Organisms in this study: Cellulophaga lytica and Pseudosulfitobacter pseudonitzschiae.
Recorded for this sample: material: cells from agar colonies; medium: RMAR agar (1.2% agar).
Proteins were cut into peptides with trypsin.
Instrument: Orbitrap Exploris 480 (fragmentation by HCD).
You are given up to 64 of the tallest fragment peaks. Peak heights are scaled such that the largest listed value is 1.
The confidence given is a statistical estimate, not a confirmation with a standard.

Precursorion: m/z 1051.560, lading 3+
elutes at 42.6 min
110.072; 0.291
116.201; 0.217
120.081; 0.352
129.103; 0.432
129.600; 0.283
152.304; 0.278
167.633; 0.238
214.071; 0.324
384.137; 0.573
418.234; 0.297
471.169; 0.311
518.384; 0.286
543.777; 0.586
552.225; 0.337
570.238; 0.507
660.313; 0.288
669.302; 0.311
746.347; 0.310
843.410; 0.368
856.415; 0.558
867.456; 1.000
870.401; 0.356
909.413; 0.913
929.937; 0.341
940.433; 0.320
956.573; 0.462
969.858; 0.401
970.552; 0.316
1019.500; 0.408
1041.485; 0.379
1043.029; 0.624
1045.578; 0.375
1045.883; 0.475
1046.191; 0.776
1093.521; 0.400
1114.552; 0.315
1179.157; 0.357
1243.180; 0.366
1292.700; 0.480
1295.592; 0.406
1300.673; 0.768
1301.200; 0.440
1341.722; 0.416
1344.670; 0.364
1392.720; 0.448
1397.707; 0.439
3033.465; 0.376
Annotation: 384.14 [b3]; 570.24 [b5]; 1045.88 [precursor-NH3+++]; 956.57 [y9]; 129.10 [y1-H2O]; 1045.58 [precursor-H2O+++]; 552.23 [b5-H2O]; 970.55 [y18++]; 471.17 [b4]; 669.30 [b6]; 418.23 [y4]; 110.07 [immonium H]
Proposed peptides:
1. DMHSVVQTISDSKELQDVLASPIIKGDVK [0.90]
Calculated mass: 3151.6435 Da; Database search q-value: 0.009; Protein match: ATP synthase subunit delta (atpH, F0RHV4); Precursor neutral mass: 3151.658 Da; Order taken from the database: D1-H3, Q7-D11, S12-A20, S21-K25, G26-K29